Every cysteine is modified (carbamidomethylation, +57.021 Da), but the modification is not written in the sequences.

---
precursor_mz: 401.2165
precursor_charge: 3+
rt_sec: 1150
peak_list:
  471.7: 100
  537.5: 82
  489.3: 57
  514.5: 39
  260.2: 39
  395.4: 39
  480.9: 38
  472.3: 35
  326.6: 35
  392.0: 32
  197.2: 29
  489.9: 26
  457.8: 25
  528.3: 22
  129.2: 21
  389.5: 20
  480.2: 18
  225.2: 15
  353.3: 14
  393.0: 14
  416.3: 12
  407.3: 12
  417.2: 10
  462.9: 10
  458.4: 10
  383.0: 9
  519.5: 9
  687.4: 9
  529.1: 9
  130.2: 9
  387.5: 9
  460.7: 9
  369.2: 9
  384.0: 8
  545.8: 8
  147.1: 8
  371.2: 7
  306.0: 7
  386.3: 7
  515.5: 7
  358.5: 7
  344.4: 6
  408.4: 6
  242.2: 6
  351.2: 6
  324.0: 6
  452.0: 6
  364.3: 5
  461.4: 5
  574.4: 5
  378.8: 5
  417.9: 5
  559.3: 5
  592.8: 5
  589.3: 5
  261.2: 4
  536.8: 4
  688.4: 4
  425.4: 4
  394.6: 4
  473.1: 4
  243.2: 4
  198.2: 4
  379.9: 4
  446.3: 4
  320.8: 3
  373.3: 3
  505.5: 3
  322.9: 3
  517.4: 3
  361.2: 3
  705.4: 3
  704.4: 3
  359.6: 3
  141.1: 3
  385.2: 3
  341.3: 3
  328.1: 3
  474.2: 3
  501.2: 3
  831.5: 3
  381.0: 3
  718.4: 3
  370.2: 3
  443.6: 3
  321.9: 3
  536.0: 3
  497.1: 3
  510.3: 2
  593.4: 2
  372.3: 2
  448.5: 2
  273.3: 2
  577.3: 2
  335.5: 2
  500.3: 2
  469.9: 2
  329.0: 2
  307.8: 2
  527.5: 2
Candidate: [-17.0265]-QLGSKCRELK (near certain)
Monoisotopic mass: 1200.6285 Da | Precursor error: -0.7 ppm | Intensity explained: 44% | Backbone bonds with an ion: 8 of 9 | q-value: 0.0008
Labelled peaks:
| m/z | ion |
|---|---|
| 471.7 | b8++ |
| 489.3 | y8++ |
| 260.2 | y2 |
| 395.4 | parent-H2O+++ |
| 326.6 | y8+++ |
| 197.2 | a2 |
| 528.3 | b9++ or y4-NH3 |
| 129.2 | y1-H2O |
| 389.5 | y3 |
| 480.2 | y8-H2O++ or b5-NH3 |
| 225.2 | b2 |
| 353.3 | y5++ |
| 407.3 | b7++ |
| 462.9 | b8-H2O++ |
| 519.5 | b9-H2O++ |
| 460.7 | y7++ |
| 369.2 | b4 |
| 545.8 | y9++ |
| 147.1 | y1 |
| 705.4 | y5 |
| 370.2 | b4 13C |

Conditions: Conditions of this sample: run type: standard; material: synthetic tryptic peptide pool. Data were collected with CID fragmentation on Orbitrap Fusion ETD. Expect fragment mass errors of up to 0.5 m/z. These are synthetic peptides, not a digest.